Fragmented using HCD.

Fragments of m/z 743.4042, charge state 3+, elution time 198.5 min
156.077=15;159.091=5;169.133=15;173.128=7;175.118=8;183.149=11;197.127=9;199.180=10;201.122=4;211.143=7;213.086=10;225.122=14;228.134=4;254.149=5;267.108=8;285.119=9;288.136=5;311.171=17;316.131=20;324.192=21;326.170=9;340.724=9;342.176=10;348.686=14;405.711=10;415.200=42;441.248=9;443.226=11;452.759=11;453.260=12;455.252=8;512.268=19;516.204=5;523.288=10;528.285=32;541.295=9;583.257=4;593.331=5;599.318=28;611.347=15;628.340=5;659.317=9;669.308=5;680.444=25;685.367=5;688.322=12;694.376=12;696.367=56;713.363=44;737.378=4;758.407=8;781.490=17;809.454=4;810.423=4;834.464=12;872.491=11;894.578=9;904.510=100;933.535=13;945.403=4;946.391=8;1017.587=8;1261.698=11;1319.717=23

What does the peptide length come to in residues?
A total of 20 residues.

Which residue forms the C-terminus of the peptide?
Residue: lysine (K).

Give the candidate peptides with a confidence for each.
[+42.0106]-IC[+57.0215]VIANPVNSTIPITAEVFK (99%)

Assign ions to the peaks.
197.127 y3(2+) | 288.136 a2 | 311.171 NPV internal | 316.131 b2 | 415.200 b3 | 452.759 y8(2+) | 453.260 y8(2+) 13C | 512.268 PITAE internal | 528.285 b4 | 593.331 y5 | 599.318 b5 | 685.367 a6 | 694.376 y6 | 713.363 b6 | 810.423 b7 | 904.510 y8 | 1017.587 y9 | 1319.717 y12

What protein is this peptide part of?
Malate dehydrogenase, mitochondrial (MDH2, P40926), residues 137 to 156.